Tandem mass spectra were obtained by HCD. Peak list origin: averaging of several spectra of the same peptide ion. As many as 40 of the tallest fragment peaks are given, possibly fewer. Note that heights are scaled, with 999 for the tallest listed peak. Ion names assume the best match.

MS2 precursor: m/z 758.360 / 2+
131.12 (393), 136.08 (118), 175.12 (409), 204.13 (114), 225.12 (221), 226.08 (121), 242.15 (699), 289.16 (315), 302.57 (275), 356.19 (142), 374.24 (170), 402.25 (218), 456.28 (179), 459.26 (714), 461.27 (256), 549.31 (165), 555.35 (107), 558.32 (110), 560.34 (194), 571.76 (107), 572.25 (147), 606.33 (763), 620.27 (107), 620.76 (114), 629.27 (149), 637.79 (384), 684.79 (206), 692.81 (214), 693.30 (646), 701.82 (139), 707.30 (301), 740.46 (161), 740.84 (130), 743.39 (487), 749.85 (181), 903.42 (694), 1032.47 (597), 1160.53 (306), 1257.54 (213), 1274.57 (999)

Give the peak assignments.
175.12,y1
225.12,b2-NH3
242.15,b2
289.16,y2
356.19,b3
402.25,y3
549.31,y4
571.76,y9-H2O(2+)
572.25,y9-NH3(2+)
606.33,y5
629.27,y10-NH3(2+)
637.79,y10(2+)
692.81,y11-H2O(2+)
693.30,y11-NH3(2+)
701.82,y11(2+)
743.39,y6
749.85,precursor-NH3(2+)
903.42,y7
1032.47,y8
1160.53,y9
1257.54,y10-NH3
1274.57,y10

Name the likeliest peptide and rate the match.
IQNQEC(cam)HGFINR (prob. 99%)